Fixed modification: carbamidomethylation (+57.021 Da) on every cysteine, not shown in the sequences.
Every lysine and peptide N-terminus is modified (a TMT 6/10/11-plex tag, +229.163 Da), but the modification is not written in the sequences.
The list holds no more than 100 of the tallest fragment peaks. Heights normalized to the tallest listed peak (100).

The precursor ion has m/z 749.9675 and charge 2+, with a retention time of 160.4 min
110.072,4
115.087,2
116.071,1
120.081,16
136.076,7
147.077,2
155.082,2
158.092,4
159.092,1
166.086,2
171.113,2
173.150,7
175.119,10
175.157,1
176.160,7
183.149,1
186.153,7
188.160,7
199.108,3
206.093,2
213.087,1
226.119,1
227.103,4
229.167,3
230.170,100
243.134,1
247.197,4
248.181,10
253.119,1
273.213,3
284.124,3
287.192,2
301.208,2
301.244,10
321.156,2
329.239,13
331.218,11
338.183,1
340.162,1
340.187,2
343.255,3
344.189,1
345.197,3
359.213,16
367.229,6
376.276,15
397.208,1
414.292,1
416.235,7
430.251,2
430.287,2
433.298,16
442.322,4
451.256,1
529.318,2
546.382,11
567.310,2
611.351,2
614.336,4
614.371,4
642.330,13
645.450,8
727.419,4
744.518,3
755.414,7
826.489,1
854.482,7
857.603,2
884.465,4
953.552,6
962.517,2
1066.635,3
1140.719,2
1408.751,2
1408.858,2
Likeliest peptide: EGPELVVLGK - near certain, 99%
Molecular formula: C63[13C]8H121N13[15N]2O19; Precursor error: +2.1 ppm; Explained intensity: 55%; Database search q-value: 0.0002; Source protein: Electron transfer flavoprotein alpha/beta-subunit N-terminal domain-containing protein (EHUX00137_LOCUS6474, A0A7S3W3V7); Position in protein: 137-146; Stretches of unproven order: P3-E4
Matched peaks: 230.170 tag ion | 359.213 b1 | 433.298 y2 | 376.276 y1 | 642.330 b4 | 546.382 y3 | 331.218 a1 | 645.450 y4 | 755.414 b5 | 854.482 b6 | 416.235 b2 | 953.552 b7 | 614.336 a4 | 727.419 a5 | 1066.635 b8 | 744.518 y5 | 284.124 internal GPE | 857.603 y6 | 1140.719 y9 | 340.187 internal PEL | 826.489 a6 | 397.208 internal GPEL

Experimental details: Taxonomy: Emiliania huxleyi. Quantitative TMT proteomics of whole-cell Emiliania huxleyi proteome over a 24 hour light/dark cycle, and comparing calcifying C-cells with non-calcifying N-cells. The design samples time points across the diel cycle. Protease used: trypsin. Tandem mass spectra were obtained on Q Exactive HF by means of HCD fragmentation.